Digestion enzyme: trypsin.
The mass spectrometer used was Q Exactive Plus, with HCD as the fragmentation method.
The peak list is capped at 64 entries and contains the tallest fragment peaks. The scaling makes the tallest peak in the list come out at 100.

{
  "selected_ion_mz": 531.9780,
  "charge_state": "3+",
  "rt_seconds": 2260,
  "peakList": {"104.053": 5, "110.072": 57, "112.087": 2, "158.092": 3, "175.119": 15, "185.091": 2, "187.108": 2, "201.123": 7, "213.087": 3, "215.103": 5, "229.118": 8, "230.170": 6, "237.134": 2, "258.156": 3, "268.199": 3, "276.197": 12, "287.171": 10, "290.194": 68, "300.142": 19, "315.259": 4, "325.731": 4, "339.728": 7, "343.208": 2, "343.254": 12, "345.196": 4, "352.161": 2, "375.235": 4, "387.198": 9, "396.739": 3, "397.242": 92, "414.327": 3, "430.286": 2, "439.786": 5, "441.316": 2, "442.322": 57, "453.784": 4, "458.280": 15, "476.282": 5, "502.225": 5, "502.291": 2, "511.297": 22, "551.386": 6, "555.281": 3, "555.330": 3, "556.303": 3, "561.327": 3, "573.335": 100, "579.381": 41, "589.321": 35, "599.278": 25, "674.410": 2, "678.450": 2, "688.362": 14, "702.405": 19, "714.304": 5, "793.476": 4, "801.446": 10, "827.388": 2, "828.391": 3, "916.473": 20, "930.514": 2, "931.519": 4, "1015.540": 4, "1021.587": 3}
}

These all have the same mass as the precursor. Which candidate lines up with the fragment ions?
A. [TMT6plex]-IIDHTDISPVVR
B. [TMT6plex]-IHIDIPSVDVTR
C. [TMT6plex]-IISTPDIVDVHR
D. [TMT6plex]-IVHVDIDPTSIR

D = [TMT6plex]-IVHVDIDPTSIR. Per candidate, the matched b and y ions number 2 for A, 4 for B, 2 for C and 20 for D.

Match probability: 0.99
Assignments:
imm. H 110.072
imm. R-NH3 112.087
y1-NH3+ 158.092
y1+ 175.119
internal DP-CO 185.091
internal VD-CO 187.108
internal SI 201.123
internal DP 213.087
internal VD 215.103
internal DI 229.118
cleaved tag 230.170
internal VH 237.134
y5++ 287.171
b3++ 290.194
a1+ 315.259
b4++ 339.728
b1+ 343.254
internal HVD 352.161
y3+ 375.235
b5++ 397.242
a2+ 414.327
b2+ 442.322
b6++ 453.784
y4+ 476.282
b7-H2O++ 502.291
b7++ 511.297
a3+ 551.386
y5-H2O+ 555.330
y5-NH3+ 556.303
y5+ 573.335
b3+ 579.381
b4+ 678.450
y6+ 688.362
b5+ 793.476
y7+ 801.446
y8+ 916.473
y9+ 1015.540
b7+ 1021.587